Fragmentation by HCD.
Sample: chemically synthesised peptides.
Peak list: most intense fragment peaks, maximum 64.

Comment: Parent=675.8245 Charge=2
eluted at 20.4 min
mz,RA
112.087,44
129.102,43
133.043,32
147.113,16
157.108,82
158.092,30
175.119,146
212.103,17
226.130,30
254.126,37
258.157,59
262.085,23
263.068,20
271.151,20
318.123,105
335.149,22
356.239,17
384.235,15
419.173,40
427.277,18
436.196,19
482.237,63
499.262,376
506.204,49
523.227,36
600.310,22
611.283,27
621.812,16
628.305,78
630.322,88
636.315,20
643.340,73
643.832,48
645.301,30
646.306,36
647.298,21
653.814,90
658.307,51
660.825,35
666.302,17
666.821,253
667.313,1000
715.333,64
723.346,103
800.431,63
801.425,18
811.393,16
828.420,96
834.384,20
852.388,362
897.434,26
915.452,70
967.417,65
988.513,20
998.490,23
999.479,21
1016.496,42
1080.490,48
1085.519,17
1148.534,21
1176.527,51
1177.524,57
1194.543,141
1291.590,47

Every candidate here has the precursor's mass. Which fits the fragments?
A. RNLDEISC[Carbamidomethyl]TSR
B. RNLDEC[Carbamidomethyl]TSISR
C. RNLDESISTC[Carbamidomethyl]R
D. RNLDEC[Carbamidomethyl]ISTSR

C. Matched fragment ions of the b and y series: 13 for A, 11 for B, 19 for C and 11 for D.

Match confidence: near certain, 99%
Explained peaks: 667.313 -> prec-NH3++, 499.262 -> b4+, 852.388 -> y7+, 666.821 -> prec-H2O++, 175.119 -> y1+, 1194.543 -> y10+, 318.123 -> y2-NH3+, 723.346 -> y6+, 828.420 -> b7+, 157.108 -> y1-H2O+, 628.305 -> b5+, 915.452 -> b8+, 967.417 -> y8+, 715.333 -> b6+, 800.431 -> a7+, 482.237 -> b4-NH3+, 1177.524 -> y10-NH3+, 1176.527 -> b10+, 506.204 -> y4-NH3+, 1080.490 -> y9+, 112.087 -> R-NH3 immonium, 1016.496 -> b9+, 419.173 -> y3-NH3+, 254.126 -> b2-NH3+, 523.227 -> y4+, 133.043 -> C(cam) immonium, 158.092 -> y1-NH3+, 611.283 -> b5-NH3+, 897.434 -> b8-H2O+, 998.490 -> b9-H2O+, 262.085 -> internal-TC[Carbamidomethyl], 335.149 -> y2+, 600.310 -> a5+, 1148.534 -> a10+, 999.479 -> b9-NH3+, 271.151 -> b2+, 636.315 -> y5+, 834.384 -> y7-H2O+, 436.196 -> y3+, 356.239 -> a3+, 811.393 -> b7-NH3+, 384.235 -> b3+